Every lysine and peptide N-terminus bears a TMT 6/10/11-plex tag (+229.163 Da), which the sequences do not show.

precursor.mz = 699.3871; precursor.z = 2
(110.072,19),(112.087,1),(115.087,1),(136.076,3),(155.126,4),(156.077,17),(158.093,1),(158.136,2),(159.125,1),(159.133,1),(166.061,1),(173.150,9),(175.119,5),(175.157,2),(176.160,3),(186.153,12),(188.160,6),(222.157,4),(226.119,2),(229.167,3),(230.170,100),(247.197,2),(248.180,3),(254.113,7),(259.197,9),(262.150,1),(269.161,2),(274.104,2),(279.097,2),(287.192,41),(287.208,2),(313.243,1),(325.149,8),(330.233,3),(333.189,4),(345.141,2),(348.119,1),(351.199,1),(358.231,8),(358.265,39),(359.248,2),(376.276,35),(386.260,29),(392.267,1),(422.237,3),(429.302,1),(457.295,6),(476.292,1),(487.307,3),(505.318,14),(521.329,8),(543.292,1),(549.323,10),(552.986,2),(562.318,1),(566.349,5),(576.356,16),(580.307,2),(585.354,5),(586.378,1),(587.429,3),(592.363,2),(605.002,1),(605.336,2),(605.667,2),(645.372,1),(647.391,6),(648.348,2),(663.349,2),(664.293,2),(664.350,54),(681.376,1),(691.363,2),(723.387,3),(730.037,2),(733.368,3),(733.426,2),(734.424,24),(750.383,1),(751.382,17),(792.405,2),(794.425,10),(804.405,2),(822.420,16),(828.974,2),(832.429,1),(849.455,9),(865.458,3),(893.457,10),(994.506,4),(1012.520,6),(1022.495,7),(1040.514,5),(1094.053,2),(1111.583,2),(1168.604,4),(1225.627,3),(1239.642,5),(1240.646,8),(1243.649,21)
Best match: GVYDSAAEK
Match probability: 99%
Molecular formula: C56[13C]8H102N12[15N]2O20
Matched intensity: 67%
Backbone bonds with an ion: 8 of 8
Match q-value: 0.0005
Protein match: Late embryogenesis abundant protein ECP63-like domain-containing protein (KIW84_062107, A0A9D5A5D8)
Protein's organism: Pisum sativum
Residues whose order the peaks leave open: none
Explained peaks: 136.076 is imm. Y, 230.170 is intact tag, 259.197 is a1, 274.104 is internal-DSA, 279.097 is internal-YD, 287.192 is b1, 345.141 is internal-DSAA, 358.265 is a2, 359.248 is y1-NH3, 376.276 is y1, 386.260 is b2, 487.307 is y2-H2O, 505.318 is y2, 521.329 is a3, 549.323 is b3, 576.356 is y3, 647.391 is y4, 664.350 is b4, 723.387 is a5, 733.368 is b5-H2O, 734.424 is y5, 751.382 is b5, 794.425 is a6, 804.405 is b6-H2O, 822.420 is b6, 832.429 is y6-NH3, 849.455 is y6, 865.458 is a7, 893.457 is b7, 994.506 is y7-H2O, 1012.520 is y7, 1022.495 is b8, 1111.583 is y8

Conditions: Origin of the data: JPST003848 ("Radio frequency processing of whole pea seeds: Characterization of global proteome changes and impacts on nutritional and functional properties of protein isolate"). Organism(s): Lathyrus oleraceus subsp. oleraceus. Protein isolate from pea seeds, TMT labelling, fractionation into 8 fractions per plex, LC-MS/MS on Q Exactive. The sample: material: seed protein isolate. Digested with trypsin. For these measurements the instrument was Q Exactive and fragmentation was done by HCD.